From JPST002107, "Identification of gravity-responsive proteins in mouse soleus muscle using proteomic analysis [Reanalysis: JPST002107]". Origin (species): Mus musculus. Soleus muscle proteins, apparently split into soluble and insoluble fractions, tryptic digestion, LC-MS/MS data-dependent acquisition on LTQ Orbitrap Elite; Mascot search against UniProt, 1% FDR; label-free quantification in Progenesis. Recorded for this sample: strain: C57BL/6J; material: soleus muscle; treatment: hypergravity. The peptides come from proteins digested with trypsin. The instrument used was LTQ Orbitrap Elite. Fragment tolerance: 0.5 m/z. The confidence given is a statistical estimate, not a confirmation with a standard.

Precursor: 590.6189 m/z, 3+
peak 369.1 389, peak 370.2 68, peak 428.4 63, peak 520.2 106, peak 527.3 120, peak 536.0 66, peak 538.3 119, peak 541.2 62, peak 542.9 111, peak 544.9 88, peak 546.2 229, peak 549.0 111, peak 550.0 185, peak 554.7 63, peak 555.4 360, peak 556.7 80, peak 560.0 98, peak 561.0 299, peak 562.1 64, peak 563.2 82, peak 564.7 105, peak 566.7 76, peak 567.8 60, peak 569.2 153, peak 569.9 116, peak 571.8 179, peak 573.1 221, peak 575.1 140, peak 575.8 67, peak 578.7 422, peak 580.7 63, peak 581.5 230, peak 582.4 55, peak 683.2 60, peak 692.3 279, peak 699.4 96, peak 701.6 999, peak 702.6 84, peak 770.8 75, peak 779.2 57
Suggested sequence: (cam)-RPKEEDTSAGTGDPPR
Certainty: 0.10
Alternatives: RPK(cam)EEDTSAGTGDPPR, probability 0.10; RPKE(cam)EDTSAGTGDPPR, probability 0.05; RPKEED(cam)TSAGTGDPPR, probability 0.05
The doubt is over which residue is modified.
Annotation for the leading candidate:
peak 369.1 389 <y3>, peak 370.2 68 <y3 M+1>, peak 428.4 63 <unassigned>, peak 520.2 106 <unassigned>, peak 527.3 120 <unassigned>, peak 536.0 66 <unassigned>, peak 538.3 119 <unassigned>, peak 541.2 62 <y5>, peak 542.9 111 <unassigned>, peak 544.9 88 <unassigned>, peak 546.2 229 <unassigned>, peak 549.0 111 <unassigned>, peak 550.0 185 <unassigned>, peak 554.7 63 <unassigned>, peak 555.4 360 <unassigned>, peak 556.7 80 <unassigned>, peak 560.0 98 <unassigned>, peak 561.0 299 <unassigned>, peak 562.1 64 <unassigned>, peak 563.2 82 <unassigned>, peak 564.7 105 <b10²⁺>, peak 566.7 76 <unassigned>, peak 567.8 60 <unassigned>, peak 569.2 153 <unassigned>, peak 569.9 116 <unassigned>, peak 571.8 179 <unassigned>, peak 573.1 221 <unassigned>, peak 575.1 140 <unassigned>, peak 575.8 67 <unassigned>, peak 578.7 422 <unassigned>, peak 580.7 63 <unassigned>, peak 581.5 230 <unassigned>, peak 582.4 55 <unassigned>, peak 683.2 60 <unassigned>, peak 692.3 279 <unassigned>, peak 699.4 96 <y7>, peak 701.6 999 <b13²⁺>, peak 702.6 84 <unassigned>, peak 770.8 75 <unassigned>, peak 779.2 57 <unassigned>